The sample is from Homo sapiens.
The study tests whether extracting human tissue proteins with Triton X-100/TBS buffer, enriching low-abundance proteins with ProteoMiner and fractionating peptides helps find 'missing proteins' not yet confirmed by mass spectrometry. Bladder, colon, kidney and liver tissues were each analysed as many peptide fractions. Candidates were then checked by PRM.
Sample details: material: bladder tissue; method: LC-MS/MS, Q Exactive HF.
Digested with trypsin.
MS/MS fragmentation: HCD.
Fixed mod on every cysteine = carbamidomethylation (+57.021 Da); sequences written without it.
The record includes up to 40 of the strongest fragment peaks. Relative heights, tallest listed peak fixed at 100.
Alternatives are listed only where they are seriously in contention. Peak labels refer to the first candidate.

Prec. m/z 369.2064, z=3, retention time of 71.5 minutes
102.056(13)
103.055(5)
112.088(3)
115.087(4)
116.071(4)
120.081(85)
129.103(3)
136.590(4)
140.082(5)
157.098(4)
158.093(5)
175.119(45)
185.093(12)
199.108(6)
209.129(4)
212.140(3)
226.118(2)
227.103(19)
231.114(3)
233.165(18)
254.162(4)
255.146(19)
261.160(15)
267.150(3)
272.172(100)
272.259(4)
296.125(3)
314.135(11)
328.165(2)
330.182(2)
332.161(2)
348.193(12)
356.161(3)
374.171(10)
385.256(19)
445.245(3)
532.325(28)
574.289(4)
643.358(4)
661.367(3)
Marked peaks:
y1: 175.119
y2: 272.172
y2^2: 136.590
y3: 385.256
y4: 532.325
y5: 661.367
b2: 261.160
b3: 348.193
b4: 445.245
b5: 574.289
y1-17: 158.093
y2-18: 254.162
y2-17: 255.146
y5-18: 643.358
b3-18: 330.182
a2: 233.165
int SP-28: 157.098
int SP: 185.093
int PE-28: 199.108
int PE: 227.103
int SPE-18: 296.125
int SPE: 314.135
int PEF-18: 356.161
int PEF: 374.171
E immonium: 102.056
R-17 immonium: 112.088
F immonium: 120.081
Putative IDs:
#1 FLSPEFIPR, 0.99
Mods: none
Chemical formula: C54H80N12O13
Error: +0.5 ppm
Explained intensity: 91%
Bonds covered: 7 of 8
From protein: Large ribosomal subunit protein bL19m (MRPL19, P49406)
Species: Homo sapiens